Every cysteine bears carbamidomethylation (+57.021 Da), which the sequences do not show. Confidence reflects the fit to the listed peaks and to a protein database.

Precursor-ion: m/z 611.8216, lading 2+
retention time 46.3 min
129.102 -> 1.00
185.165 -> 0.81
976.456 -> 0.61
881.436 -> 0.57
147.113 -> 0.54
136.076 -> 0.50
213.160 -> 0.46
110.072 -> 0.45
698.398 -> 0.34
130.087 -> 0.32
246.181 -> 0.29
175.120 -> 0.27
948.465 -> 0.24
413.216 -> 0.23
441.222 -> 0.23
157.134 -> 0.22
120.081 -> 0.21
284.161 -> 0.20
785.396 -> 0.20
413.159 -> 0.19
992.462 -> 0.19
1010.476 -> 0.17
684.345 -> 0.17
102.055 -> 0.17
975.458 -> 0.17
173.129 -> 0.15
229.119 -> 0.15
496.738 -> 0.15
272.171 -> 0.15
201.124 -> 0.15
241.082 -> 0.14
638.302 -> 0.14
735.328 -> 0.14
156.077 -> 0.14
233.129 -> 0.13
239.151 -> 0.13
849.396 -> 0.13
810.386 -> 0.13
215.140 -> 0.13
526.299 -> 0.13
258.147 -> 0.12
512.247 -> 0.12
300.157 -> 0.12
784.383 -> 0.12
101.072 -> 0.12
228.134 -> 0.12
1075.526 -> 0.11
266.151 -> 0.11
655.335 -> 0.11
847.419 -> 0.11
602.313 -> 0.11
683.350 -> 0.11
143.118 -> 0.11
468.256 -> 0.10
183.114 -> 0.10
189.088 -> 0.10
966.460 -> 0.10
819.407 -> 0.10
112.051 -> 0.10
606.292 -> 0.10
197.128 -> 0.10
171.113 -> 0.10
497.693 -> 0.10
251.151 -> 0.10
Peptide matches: {"IVEPEELHEK": "99%"}
PTMs: none | Elemental formula: C54H87N13O19 | Calculated monoisotopic mass: 1221.6241 Da | Explained intensity: 45% | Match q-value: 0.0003
Interpreted peaks: 129.102 is y1-H2O+, 185.165 is a2+, 881.436 is y7+, 147.113 is y1+, 213.160 is b2+, 110.072 is H immonium, 130.087 is y1-NH3+, 413.216 is y3+, 441.222 is y7++, 992.462 is y8-H2O+, 1010.476 is y8+, 102.055 is E immonium, 496.738 is y8-H2O++, 735.328 is PEELHE internal, 526.299 is y4+, 258.147 is y2-H2O+, 784.383 is y6+, 655.335 is y5+, 606.292 is PEELH internal

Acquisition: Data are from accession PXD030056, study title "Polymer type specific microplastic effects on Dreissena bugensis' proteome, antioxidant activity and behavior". The sample originates from Dreissena rostriformis bugensis. Protease: trypsin. The measurements were made on Q Exactive HF-X.